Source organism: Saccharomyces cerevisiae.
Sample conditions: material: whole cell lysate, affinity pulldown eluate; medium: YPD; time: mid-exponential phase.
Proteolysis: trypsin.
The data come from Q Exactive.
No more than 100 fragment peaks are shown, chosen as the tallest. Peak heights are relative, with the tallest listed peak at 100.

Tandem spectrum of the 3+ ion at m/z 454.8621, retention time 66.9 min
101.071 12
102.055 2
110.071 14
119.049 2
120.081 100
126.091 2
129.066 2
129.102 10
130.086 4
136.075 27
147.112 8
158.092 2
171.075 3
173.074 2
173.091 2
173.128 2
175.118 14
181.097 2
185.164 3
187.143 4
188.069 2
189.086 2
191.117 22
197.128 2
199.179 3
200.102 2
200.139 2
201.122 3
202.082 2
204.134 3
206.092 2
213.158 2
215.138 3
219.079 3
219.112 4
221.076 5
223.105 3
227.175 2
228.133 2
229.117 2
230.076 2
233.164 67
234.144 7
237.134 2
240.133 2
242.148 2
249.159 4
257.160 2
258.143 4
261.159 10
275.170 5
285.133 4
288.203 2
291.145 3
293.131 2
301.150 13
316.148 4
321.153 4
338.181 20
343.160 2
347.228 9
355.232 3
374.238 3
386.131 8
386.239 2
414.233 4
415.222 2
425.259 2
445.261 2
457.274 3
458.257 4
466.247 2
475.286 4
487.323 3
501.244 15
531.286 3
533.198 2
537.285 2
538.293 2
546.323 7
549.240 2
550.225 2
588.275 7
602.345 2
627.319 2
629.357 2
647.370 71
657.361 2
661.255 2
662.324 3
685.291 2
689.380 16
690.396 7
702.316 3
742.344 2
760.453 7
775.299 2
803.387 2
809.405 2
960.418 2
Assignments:
  175.12 y1 +R
  338.18 y2 +Y
  501.24 y3 +Y
  588.28 y4 +S
  702.32 y5 +N
  386.13 b3 +C(mmts)VH
  533.20 b4 +F
  661.26 b5 +Q
  775.30 b6 +N
  158.09 y1-NH3
  321.15 y2-NH3
  685.29 y5-NH3
  960.42 y7-NH3
  549.24 y8-NH3++
  221.08 a2
  101.07 Q immonium
  110.07 H immonium
  120.08 F immonium
  136.08 Y immonium
Rank 1: C(mmts)VHFQNSYYR
Estimated probability: 99%
Lower-ranked matches: none found
Mods: methylthio (MMTS) blocking on C1
Elemental formula: C60H83N17O16S2
Calculated mass: 1361.5645 Da
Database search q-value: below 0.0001